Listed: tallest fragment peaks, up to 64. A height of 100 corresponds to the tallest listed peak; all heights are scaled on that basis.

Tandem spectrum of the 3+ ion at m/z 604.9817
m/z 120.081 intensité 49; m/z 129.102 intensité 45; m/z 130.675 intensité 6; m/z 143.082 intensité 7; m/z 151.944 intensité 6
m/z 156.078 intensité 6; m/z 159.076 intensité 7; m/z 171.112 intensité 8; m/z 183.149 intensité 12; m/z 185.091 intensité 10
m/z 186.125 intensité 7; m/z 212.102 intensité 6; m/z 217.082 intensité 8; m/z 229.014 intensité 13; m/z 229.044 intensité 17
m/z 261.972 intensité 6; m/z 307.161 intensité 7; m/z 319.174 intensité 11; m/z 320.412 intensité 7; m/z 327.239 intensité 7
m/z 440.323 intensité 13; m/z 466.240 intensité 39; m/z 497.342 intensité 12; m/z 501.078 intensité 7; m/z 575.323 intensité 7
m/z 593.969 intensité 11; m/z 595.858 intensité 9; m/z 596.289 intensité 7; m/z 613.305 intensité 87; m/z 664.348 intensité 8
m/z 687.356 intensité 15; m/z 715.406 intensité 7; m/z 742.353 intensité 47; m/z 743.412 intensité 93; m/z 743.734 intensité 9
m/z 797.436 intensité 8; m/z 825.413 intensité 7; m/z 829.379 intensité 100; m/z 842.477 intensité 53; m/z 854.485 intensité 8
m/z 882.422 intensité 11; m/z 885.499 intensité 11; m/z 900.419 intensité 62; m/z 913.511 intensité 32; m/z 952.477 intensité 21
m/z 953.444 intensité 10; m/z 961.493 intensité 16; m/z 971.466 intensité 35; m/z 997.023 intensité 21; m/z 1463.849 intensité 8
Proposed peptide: KVVIGMDVAASEFFRSG, 99%
Mods: none
Chemical formula: C81H129N21O24S
Precursor mass error: -0.4 ppm
From protein: Alpha-enolase (ENO1, P06733)
Order not shown by the fragments: K1-V3, M6-D7, R15-G17
Ion assignments: 120.081 Imm-F | 143.082 int AA | 159.076 int AS | 171.112 int IG | 217.082 int SE | 307.161 y5++ | 319.174 y3 | 327.239 b3 | 440.323 b4 | 466.240 y4 | 497.342 b5 | 596.289 y5-NH3 | 613.305 y5 | 742.353 y6 | 743.412 b7 | 829.379 y7 | 842.477 b8 | 882.422 y8-H2O | 900.419 y8 | 913.511 b9 | 953.444 y9-H2O | 971.466 y9

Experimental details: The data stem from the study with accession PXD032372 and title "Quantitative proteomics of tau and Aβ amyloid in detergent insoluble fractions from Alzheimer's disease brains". The biological source of the sample is Homo sapiens. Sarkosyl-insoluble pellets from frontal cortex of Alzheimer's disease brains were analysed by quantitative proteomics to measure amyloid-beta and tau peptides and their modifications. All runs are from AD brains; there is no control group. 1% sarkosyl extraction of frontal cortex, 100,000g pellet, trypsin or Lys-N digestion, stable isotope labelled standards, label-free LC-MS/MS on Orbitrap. Recorded for this sample: material: frontal cortex; clinical group: Alzheimer's disease. Digested with Lys-N. Fragmentation by HCD; spectra measured on Orbitrap Eclipse.